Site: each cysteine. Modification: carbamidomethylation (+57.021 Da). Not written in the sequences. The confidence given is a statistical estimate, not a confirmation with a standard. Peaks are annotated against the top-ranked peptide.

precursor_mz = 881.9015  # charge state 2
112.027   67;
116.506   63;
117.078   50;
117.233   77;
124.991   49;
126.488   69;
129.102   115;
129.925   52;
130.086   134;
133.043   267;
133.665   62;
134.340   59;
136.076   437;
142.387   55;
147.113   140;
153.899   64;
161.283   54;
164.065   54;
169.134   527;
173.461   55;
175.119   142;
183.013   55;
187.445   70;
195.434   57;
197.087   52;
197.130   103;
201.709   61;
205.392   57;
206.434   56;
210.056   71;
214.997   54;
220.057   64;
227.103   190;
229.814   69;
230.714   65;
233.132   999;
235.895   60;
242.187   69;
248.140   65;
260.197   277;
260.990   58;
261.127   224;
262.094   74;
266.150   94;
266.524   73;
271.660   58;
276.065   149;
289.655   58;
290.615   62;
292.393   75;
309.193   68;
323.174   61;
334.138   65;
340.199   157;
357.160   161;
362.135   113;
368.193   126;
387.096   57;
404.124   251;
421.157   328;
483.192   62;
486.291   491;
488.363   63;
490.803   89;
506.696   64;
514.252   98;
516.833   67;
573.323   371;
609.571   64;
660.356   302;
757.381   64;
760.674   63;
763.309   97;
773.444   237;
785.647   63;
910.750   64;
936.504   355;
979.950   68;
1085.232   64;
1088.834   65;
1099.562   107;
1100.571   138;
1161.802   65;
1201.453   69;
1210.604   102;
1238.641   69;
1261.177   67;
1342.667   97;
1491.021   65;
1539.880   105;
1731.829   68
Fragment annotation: y1 147.113; y2 260.197; y4 486.291; y5 573.323; y6 660.356; y7 773.444; y8 936.504; y9 1099.562; b2 261.127; b3 421.157; y1-H2O 129.102; y1-NH3 130.086; y2-H2O 242.187; y10-NH3 1210.604; b2-CH4SO 197.130; b3-CH4SO 357.160; b6-CH4SO 763.309; a2 233.132; internal PE 227.103; internal CD 276.065; internal CDQ 404.124; imm C(cam) 133.043; imm Y 136.076; y9 13C 1100.571
Sequence: M[+15.9949]LCDQYYLSSPELK (confidence 0.99)
Elemental formula: C77H119N17O26S2; Calculated mass: 1761.7954 Da; Bonds covered: 10 of 13; Measured neutral mass: 1761.788 Da; Residues whose order the peaks leave open: M1-L2, D4-Q5, P11-E12

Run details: organism=Homo sapiens. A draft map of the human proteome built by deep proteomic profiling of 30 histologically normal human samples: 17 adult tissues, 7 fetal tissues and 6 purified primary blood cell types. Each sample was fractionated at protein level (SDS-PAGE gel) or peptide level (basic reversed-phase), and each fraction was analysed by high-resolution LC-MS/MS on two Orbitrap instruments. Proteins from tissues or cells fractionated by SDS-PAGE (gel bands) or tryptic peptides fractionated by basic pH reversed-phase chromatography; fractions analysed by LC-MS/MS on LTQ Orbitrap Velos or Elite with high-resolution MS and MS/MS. For digestion, trypsin was used. Peptide fragmentation: HCD.